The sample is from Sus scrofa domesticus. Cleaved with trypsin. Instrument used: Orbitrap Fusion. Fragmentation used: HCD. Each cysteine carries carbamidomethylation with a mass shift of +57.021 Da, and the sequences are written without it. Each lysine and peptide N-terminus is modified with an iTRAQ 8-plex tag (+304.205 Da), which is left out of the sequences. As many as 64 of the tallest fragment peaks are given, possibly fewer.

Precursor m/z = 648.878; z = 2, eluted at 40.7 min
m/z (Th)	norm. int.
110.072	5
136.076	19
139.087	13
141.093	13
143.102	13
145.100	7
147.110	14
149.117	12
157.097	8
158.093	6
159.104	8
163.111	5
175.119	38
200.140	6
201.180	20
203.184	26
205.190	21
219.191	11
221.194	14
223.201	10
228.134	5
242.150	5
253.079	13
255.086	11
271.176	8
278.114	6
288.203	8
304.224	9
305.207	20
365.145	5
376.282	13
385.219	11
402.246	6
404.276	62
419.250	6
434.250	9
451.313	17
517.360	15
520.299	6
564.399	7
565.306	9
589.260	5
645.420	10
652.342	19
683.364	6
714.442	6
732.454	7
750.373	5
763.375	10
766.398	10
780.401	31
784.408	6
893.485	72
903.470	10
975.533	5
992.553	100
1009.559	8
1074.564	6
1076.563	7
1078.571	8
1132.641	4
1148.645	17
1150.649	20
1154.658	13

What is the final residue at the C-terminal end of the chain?
Residue: arginine (R).

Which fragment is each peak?
175.119 is y1 +R, 288.203 is y2 +I, 402.246 is y3 +N, 565.306 is y4 +Y, 652.342 is y5 +S, 780.401 is y6 +Q, 893.485 is y7 +I, 404.276 is b1 +V, 517.360 is b2 +I, 645.420 is b3 +Q, 732.454 is b4 +S, 1009.559 is b6 +YN, 158.093 is y1-17, 271.176 is y2-17, 385.219 is y3-17, 763.375 is y6-17, 714.442 is b4-18, 376.282 is a1, 200.140 is internal NI-28, 228.134 is internal NI, 242.150 is internal IQ, 278.114 is internal YN, 365.145 is internal SYN, 136.076 is imm. Y

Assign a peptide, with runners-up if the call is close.
VIQSYNIR (confidence 0.99)

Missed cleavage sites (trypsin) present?
No missed sites.